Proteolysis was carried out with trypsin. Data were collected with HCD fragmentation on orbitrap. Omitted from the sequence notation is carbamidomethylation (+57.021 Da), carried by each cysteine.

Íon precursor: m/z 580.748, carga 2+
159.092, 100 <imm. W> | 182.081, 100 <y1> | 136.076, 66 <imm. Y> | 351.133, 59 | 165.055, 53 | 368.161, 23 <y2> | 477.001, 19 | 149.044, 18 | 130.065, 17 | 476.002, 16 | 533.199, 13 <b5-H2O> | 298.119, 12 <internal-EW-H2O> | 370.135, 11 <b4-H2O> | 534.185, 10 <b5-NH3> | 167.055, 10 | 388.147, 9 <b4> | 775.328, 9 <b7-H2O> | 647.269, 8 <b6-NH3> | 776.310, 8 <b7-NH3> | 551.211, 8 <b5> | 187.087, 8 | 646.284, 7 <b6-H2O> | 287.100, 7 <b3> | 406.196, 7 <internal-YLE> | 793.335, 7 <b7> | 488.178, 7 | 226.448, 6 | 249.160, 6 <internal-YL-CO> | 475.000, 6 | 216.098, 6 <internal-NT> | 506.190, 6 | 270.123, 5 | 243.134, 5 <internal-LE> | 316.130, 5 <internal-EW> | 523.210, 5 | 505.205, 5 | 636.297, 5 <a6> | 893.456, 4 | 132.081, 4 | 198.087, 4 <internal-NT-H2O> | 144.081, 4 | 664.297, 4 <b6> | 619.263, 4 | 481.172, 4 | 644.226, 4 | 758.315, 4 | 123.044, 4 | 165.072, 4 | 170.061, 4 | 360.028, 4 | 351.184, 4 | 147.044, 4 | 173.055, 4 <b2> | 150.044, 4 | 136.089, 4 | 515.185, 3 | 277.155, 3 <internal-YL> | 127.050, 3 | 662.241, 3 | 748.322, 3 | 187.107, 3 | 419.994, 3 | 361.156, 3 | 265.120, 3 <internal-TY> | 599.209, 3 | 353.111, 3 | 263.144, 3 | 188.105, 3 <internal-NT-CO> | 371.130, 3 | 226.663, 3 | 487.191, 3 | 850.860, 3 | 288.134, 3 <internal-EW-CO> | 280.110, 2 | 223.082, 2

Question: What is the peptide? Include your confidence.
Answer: DGNTYLEWY
Reliability: firm, 99%
Lower-ranked matches: n/a

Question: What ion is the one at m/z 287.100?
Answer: Assignment for m/z 287.100: b3, i.e. the first 3 residues (DGN), charge 1+.

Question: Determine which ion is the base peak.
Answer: The ion imm. W accounts for m/z 159.092: the immonium ion of tryptophan.